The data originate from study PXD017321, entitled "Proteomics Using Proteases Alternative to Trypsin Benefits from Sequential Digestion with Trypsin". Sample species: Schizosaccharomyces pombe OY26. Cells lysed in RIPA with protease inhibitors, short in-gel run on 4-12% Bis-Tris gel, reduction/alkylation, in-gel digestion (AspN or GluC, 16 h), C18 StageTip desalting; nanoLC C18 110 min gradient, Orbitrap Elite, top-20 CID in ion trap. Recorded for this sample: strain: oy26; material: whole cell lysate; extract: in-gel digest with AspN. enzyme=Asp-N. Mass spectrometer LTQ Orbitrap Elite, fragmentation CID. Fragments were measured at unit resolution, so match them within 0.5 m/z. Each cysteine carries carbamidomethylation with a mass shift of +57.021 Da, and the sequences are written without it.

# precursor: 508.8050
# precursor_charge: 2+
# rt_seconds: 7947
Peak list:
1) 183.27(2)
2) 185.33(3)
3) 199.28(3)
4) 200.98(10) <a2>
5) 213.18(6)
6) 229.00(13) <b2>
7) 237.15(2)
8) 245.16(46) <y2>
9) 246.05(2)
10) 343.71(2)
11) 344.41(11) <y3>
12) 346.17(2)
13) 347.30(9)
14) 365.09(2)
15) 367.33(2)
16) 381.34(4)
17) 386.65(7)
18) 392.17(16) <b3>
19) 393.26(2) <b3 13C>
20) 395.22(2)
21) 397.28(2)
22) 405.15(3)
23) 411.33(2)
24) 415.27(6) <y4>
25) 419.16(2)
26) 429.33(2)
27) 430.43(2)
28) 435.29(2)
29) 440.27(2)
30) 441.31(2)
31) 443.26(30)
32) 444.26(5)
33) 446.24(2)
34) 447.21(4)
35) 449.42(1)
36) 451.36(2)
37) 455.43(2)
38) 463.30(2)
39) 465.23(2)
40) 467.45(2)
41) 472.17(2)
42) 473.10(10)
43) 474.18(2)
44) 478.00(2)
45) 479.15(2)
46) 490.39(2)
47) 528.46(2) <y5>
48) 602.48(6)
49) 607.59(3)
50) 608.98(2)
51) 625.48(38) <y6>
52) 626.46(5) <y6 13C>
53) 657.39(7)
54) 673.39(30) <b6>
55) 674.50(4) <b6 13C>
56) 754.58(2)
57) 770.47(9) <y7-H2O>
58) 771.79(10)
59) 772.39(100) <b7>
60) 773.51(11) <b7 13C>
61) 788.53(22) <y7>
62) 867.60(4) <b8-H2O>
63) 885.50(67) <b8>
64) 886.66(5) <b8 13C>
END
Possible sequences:
* DLYPIAVLI (confidence 99%)
Modified residues: none
Calculated mass: 1015.5954 Da
Precursor mass error: +0.1 ppm
Explained intensity: 71%
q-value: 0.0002
Protein: Protein phosphatase PP2A regulatory subunit A (paa1, Q9UT08)
Taxon: Schizosaccharomyces pombe
Measured neutral mass: 1015.595 Da